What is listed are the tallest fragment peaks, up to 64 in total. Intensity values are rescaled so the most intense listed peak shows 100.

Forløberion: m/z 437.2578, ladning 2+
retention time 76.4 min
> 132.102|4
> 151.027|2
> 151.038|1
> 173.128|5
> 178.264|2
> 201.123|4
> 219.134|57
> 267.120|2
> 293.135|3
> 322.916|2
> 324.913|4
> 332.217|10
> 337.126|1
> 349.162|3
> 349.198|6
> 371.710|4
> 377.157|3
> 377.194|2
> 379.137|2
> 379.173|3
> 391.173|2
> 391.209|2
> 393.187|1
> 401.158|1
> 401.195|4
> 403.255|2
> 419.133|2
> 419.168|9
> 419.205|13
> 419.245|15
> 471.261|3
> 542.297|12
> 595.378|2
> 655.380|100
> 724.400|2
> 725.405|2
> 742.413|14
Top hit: YPPLAISL - 95%
Modifications: none | Mass error: +0.3 ppm | Intensity explained: 69% | Bond coverage: 4 of 7 | Source protein: Homeobox protein cut-like 1 (CUX1, P39880) | Residues: 757-764 | Order not fixed by the main ion series: Y1-L4
Interpreted peaks:
> 132.102|4 y1
> 151.027|2 unassigned
> 151.038|1 unassigned
> 173.128|5 unassigned
> 178.264|2 unassigned
> 201.123|4 y2-H2O
> 219.134|57 y2
> 267.120|2 unassigned
> 293.135|3 unassigned
> 322.916|2 unassigned
> 324.913|4 unassigned
> 332.217|10 y3
> 337.126|1 unassigned
> 349.162|3 unassigned
> 349.198|6 unassigned
> 371.710|4 unassigned
> 377.157|3 unassigned
> 377.194|2 unassigned
> 379.137|2 unassigned
> 379.173|3 unassigned
> 391.173|2 unassigned
> 391.209|2 unassigned
> 393.187|1 unassigned
> 401.158|1 unassigned
> 401.195|4 unassigned
> 403.255|2 y4
> 419.133|2 unassigned
> 419.168|9 unassigned
> 419.205|13 unassigned
> 419.245|15 unassigned
> 471.261|3 b4
> 542.297|12 b5
> 595.378|2 y6-H2O
> 655.380|100 b6
> 724.400|2 b7-H2O
> 725.405|2 unassigned
> 742.413|14 b7

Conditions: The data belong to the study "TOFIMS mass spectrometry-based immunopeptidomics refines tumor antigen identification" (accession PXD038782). The sample derives from Homo sapiens. Experimental condition: extract: HLA ligand immunoaffinity purification; method: Orbitrap Fusion Lumos DDA. The experiment did not involve protease digestion of the sample. Fragmented using CID.